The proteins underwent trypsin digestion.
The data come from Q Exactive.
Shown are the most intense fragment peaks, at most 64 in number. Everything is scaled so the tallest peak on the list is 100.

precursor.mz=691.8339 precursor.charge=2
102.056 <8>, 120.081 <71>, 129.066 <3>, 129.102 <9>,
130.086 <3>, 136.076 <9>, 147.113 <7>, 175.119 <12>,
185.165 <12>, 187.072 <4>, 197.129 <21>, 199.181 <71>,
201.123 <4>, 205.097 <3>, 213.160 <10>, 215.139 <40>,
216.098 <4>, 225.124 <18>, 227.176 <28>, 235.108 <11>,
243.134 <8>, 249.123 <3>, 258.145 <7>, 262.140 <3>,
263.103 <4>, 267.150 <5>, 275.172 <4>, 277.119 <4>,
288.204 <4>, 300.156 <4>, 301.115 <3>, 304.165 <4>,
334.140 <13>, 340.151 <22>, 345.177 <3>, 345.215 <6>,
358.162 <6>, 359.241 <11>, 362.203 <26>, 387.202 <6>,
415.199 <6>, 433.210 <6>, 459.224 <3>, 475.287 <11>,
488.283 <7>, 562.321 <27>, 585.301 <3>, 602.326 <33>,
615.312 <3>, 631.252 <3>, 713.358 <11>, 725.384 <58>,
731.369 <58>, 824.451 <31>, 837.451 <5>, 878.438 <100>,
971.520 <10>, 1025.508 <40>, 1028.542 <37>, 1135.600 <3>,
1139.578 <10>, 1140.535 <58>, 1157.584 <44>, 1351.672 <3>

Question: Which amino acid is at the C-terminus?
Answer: R, arginine.

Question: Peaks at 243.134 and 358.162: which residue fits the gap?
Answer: The difference is 115.028, which corresponds to aspartate (D), residue mass 115.027.

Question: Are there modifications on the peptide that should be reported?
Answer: No modifications to list.

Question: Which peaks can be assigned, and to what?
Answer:
175.119	y1+
288.204	y2+
359.241	y3+
488.283	y4+
602.326	y5+
731.369	y6+
878.438	y7+
1025.508	y8+
1140.535	y9+
243.134	b2+
358.162	b3+
585.301	y5-NH3+
713.358	y6-H2O+
225.124	b2-H2O+
340.151	b3-H2O+
102.056	a1+
215.139	a2+
235.108	internal-DF-CO
249.123	internal-FE-CO
263.103	internal-DF
277.119	internal-FE
120.081	immonium F

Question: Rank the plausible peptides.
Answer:
1) ELDFFENEALR (prob. 99%)
Probably co-isolated: LLEGFVYSLSQK/2 at m/z 692.38, with y1+ 147.113, b2+ 227.176, y2+ 275.172, y3+ 362.203, y4+ 475.287, y5+ 562.321, y6+ 725.384, y7+ 824.451, y8+ 971.520, y9+ 1028.542, y10+ 1157.584